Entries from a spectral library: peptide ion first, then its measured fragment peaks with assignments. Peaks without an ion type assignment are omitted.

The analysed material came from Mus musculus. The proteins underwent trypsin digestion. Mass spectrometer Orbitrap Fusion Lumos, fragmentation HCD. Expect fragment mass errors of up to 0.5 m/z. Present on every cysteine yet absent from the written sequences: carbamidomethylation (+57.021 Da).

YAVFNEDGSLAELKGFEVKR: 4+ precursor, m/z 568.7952
120.10;56 imm. F
136.06;56 imm. Y
175.08;21 y1+
207.08;34 a2+
235.07;39 b2+
334.12;23 b3+
553.43;28 y9++
564.50;25 prec-H2O++++
589.09;100 y10++
645.56;35 y11++
647.39;19 y17+++
689.03;25 y12++
696.46;26 b13-H2O++ or a6+
717.66;72 y13++
735.31;76 y6+
736.34;40 y6+ iso1
775.06;76 y14++
830.67;25 y15-H2O++
839.50;36 b7+ or y15++
896.67;56 y16++
Match probability: 99%